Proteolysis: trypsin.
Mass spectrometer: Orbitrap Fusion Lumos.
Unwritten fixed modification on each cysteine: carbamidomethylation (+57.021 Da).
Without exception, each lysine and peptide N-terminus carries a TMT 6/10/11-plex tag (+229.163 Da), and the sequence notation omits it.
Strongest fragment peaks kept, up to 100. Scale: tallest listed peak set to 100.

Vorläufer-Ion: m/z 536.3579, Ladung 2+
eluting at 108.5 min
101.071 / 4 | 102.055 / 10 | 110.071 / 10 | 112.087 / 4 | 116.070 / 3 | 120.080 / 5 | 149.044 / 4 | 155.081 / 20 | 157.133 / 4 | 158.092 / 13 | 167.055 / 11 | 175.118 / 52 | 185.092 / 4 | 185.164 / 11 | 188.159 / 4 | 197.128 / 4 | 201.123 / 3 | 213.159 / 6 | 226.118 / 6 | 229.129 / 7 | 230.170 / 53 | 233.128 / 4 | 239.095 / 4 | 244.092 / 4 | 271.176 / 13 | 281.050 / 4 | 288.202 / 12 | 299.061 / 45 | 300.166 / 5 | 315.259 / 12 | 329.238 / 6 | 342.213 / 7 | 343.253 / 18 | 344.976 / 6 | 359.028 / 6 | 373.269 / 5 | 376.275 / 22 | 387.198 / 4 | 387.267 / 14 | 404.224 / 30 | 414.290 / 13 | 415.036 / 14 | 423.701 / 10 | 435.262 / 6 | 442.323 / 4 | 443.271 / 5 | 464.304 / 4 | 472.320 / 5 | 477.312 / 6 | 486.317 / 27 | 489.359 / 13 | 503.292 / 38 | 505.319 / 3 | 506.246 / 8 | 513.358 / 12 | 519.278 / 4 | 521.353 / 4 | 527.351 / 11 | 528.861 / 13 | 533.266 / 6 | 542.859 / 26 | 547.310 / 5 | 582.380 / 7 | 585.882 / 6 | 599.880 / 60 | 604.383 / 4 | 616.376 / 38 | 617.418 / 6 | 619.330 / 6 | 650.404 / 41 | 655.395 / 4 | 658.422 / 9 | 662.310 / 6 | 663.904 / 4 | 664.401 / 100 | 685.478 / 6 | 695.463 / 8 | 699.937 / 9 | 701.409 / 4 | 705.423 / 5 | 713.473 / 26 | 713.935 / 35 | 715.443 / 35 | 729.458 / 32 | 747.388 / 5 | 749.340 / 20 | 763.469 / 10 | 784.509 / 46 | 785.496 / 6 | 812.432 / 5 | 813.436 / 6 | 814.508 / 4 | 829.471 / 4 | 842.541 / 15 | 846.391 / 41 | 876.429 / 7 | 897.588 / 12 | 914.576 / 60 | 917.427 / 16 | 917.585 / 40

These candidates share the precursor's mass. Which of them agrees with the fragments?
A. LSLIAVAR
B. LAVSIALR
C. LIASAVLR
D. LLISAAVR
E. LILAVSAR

Answer B: LAVSIALR.

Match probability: 99%
Ions assigned: immonium R-NH3 = 112.087, y1-NH3 = 158.092, y1 = 175.118, cleaved tag = 230.170, y2-NH3 = 271.176, y2 = 288.202, a1 = 315.259, y3-NH3 = 342.213, b1 = 343.253, b2 = 414.290, y4 = 472.320, b3 = 513.358, prec-H2O(2+) = 527.351, b4-H2O = 582.380, y6 = 658.422, a5 = 685.478, b5-H2O = 695.463, b5 = 713.473, y7 = 729.458, b6 = 784.509, b7 = 897.588